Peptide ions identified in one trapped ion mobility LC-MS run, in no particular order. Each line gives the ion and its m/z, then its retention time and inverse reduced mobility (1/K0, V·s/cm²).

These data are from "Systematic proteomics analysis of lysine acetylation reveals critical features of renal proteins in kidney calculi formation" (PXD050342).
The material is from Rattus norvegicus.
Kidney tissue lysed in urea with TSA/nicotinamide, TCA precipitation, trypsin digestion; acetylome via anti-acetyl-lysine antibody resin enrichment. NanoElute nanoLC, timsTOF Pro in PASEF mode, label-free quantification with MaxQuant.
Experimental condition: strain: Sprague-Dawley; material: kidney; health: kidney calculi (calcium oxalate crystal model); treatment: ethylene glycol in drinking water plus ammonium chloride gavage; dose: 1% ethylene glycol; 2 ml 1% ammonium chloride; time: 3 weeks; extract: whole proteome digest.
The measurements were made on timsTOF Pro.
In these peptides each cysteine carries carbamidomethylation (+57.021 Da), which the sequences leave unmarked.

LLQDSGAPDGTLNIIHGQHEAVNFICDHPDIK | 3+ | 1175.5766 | 63.2 min | 1.285
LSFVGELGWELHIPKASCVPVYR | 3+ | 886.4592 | 79.8 min | 1.009
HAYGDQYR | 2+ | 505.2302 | 7.8 min | 0.882
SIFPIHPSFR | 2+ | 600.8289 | 53.6 min | 0.945
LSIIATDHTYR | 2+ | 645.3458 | 30.8 min | 1.014
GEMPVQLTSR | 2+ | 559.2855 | 32.7 min | 0.893
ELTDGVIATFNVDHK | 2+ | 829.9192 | 55.0 min | 1.172
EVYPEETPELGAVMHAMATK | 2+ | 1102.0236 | 70.1 min | 1.280
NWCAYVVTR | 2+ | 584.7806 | 41.6 min | 0.921
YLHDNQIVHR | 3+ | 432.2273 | 10.2 min | 0.777
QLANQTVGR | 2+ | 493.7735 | 9.3 min | 0.833
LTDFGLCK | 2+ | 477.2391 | 34.5 min | 0.824
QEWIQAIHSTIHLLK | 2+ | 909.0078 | 66.2 min | 1.242
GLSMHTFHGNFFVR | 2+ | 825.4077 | 47.8 min | 1.114
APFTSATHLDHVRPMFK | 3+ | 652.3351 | 38.3 min | 0.966
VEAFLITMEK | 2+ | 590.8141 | 61.7 min | 0.923
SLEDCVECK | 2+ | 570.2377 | 17.1 min | 0.900
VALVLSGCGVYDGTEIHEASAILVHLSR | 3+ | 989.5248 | 78.9 min | 1.186
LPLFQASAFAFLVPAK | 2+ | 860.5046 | 83.6 min | 1.159
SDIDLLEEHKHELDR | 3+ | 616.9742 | 30.6 min | 0.888
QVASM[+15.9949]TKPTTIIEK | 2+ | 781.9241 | 17.2 min | 1.100
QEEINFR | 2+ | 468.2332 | 22.8 min | 0.851
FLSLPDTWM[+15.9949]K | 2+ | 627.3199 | 66.2 min | 0.919
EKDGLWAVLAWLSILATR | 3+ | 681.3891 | 89.8 min | 0.912
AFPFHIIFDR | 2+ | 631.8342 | 73.9 min | 0.983
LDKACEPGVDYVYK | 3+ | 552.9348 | 29.9 min | 0.801
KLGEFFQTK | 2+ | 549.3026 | 32.0 min | 0.908
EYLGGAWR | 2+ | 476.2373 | 34.5 min | 0.838
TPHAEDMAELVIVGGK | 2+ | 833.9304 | 54.1 min | 1.127
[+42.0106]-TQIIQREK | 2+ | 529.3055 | 36.3 min | 0.886
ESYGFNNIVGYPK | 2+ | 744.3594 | 55.6 min | 1.069
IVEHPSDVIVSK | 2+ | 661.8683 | 21.6 min | 1.001
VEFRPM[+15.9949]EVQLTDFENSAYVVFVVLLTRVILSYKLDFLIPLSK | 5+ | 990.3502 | 89.9 min | 1.122
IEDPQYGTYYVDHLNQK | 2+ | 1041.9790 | 42.6 min | 1.197
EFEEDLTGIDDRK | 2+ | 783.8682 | 36.0 min | 1.060
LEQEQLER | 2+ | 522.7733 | 12.6 min | 0.876
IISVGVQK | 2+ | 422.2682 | 22.5 min | 0.783
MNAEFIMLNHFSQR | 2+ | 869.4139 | 62.1 min | 1.181
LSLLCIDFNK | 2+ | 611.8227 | 74.4 min | 0.933
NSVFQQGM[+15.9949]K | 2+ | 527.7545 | 12.4 min | 0.874
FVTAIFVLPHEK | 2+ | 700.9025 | 66.4 min | 1.072
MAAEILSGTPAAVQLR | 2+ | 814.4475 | 62.5 min | 1.080
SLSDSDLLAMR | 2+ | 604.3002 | 52.5 min | 0.932
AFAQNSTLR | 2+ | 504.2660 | 16.1 min | 0.857
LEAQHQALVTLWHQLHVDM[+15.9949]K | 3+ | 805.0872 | 60.4 min | 1.070
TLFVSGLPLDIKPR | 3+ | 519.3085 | 72.7 min | 0.879
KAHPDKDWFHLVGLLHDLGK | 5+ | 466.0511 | 68.8 min | 0.815
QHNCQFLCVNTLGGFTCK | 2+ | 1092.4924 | 55.2 min | 1.242
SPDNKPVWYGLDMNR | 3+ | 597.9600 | 51.1 min | 0.847
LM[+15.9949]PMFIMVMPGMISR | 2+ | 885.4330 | 83.0 min | 1.123
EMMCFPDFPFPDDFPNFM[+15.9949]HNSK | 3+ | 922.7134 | 80.0 min | 1.017
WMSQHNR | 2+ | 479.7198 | 7.7 min | 0.842
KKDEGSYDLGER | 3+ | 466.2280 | 8.7 min | 0.763